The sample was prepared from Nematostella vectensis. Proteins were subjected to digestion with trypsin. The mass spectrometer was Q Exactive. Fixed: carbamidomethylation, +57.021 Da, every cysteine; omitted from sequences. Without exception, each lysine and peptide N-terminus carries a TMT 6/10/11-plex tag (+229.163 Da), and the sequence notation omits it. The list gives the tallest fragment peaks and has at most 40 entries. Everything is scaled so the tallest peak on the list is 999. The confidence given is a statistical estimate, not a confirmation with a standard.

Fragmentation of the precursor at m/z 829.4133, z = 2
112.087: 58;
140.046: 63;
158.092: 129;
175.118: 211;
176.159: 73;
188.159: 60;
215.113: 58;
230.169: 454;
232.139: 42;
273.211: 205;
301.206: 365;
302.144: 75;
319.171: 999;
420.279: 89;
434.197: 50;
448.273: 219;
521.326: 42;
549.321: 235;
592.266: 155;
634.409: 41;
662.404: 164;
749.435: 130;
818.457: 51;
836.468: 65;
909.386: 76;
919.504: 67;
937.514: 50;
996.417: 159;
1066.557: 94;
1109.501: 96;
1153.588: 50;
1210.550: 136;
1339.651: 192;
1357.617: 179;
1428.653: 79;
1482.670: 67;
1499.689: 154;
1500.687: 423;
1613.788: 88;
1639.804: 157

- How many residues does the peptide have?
  14 amino acid residues.

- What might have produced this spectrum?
  AFTLSSTESADSGR
Reliability: very high
Close rivals: none in contention

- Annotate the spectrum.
  319.171 = y3, 230.169 = whole tag, 301.206 = b1, 549.321 = b3, 448.273 = b2, 175.118 = y1, 273.211 = a1, 1339.651 = b11, 1357.617 = y13, 662.404 = b4, 996.417 = y10, 592.266 = y6, 1210.550 = y12, 749.435 = b5, 158.092 = y1-NH3, 1109.501 = y11, 1066.557 = b8, 420.279 = a2, 909.386 = y9, 302.144 = y3-NH3, 919.504 = b7-H2O, 836.468 = b6, 112.087 = imm(R-NH3), 215.113 = y2-NH3, 818.457 = b6-H2O, 434.197 = y4, 937.514 = b7, 1153.588 = b9, 232.139 = y2, 521.326 = a3, 634.409 = a4